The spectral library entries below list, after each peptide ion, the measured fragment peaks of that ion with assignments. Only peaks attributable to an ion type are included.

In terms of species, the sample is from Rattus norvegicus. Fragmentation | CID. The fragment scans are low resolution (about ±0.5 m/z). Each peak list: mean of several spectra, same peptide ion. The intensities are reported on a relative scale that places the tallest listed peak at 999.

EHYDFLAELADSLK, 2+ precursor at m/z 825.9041
249.10 224 b2-18
267.07 272 b2
329.17 11 y3-18
347.20 92 y3
412.13 109 b3-18
430.13 155 b3
462.23 66 y4
527.17 191 b4-18
533.27 81 y5
545.20 85 b4
664.27 44 a5
674.23 171 b5-18
692.23 108 b5
761.33 45 y13(2+)
775.37 185 y7
787.30 124 b6-18
805.30 167 b6
846.40 437 y8
858.33 62 b7-18
959.47 398 y9
1106.53 191 y10
1221.57 496 y11
1384.60 999 y12
Estimated probability: 99%

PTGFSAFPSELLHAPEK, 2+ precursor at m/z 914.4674
171.13 19 a2
199.13 36 b2
238.13 37 b3-18
256.13 53 b3
355.23 19 y3-18
373.23 229 y3
375.23 146 a4
385.20 20 b4-18
403.20 94 b4
427.23 29 y4-17
444.30 124 y4
462.27 24 a5
472.23 39 b5-18
490.27 53 b5
533.27 38 a6
543.30 123 b6-18
561.27 97 b6
581.37 128 y5
634.40 24 y11(2+)
677.37 76 y6-17
680.40 117 a7
690.33 106 b7-18
694.47 57 y6
708.33 150 b7
713.43 21 y13(2+)
807.53 56 y7
815.43 50 y15(2+)
905.53 79 prec-18(2+)
936.50 25 y8
1023.53 62 y9
1102.60 51 y10-18
1120.53 999 y10
1267.80 313 y11
1338.73 157 y12
1384.67 99 b13
1425.77 242 y13
1455.73 192 b14
Estimated probability: 99%

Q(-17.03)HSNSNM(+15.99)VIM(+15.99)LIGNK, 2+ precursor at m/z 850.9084
221.13 71 a2
249.07 360 b2
261.20 95 y2
301.17 48 y3-17
318.20 999 y3
336.17 229 b3
414.27 45 y4-17
422.20 49 a4
431.30 457 y4
450.23 210 b4
519.23 112 b5-18
537.23 198 b5
544.40 326 y5
651.33 238 b6
691.43 529 y6
780.43 111 b7-18
798.33 407 b7
804.53 440 y7
897.43 542 b8
903.57 221 y8
993.53 157 b9-17
1010.53 594 b9
1050.57 179 y9
1270.67 428 b11
1383.77 568 b12
Estimated probability: 99%